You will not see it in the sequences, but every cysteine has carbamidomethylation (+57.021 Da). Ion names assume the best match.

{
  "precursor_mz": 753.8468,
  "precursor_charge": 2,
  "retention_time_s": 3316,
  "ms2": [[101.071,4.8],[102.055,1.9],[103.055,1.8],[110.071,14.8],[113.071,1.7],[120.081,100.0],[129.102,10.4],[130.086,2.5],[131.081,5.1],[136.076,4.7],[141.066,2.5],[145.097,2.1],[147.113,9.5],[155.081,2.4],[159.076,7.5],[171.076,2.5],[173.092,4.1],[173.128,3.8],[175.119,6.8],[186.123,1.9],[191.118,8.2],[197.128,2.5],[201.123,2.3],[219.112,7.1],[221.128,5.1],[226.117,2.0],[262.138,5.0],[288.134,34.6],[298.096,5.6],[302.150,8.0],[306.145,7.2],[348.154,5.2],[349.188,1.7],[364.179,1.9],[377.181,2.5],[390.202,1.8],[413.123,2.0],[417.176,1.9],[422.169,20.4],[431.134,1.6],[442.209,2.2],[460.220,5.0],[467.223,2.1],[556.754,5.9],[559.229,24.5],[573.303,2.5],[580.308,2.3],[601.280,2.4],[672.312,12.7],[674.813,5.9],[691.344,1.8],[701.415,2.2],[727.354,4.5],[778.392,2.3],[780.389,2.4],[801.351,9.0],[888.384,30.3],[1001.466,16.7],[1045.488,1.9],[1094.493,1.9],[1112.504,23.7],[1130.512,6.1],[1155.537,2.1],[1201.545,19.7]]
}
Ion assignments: y1 +K at 147.113; y2 +D at 262.138; y3 +C at 422.169; y4 +H at 559.229; y5 +L at 672.312; y6 +E at 801.351; y7 +S at 888.384; y8 +L at 1001.466; y9 +Q(deam) at 1130.512; y10 +A at 1201.545; y10^2 at 601.280; y11^2 +F at 674.813; b2 +GT at 159.076; b3 +F at 306.145; b4 +A at 377.181; y1-H2O at 129.102; y1-NH3 at 130.086; y9-H2O at 1112.504; y9-H2O^2 at 556.754; b2-H2O at 141.066; b3-H2O at 288.134; a2 at 131.081; a4 at 349.188; int LS-CO at 173.128; int FA-CO at 191.118; int LS at 201.123; int FA at 219.112; int HC at 298.096; int FAQ(deam) at 348.154; int HCD at 413.123; int SELH at 467.223; Imm-E at 102.055; Imm-H at 110.071; Imm-F at 120.081
Putative peptide: GTFAQ(deam)LSELHCDK
Match confidence: 99%
Modifications: deamidation on Q5
Monoisotopic mass: 1505.6820 Da
Precursor mass error: -2.0 ppm
Backbone bonds with an ion: 11 of 12
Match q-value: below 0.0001
Residues the ladder does not order: G1-T2

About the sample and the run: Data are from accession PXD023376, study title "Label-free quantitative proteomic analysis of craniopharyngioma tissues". The biological material was derived from Homo sapiens. The sample: material: tumor tissue; clinical group: adamantinomatous craniopharyngioma. The peptides come from proteins digested with trypsin. For these measurements the instrument was Q Exactive Plus and fragmentation was done by HCD.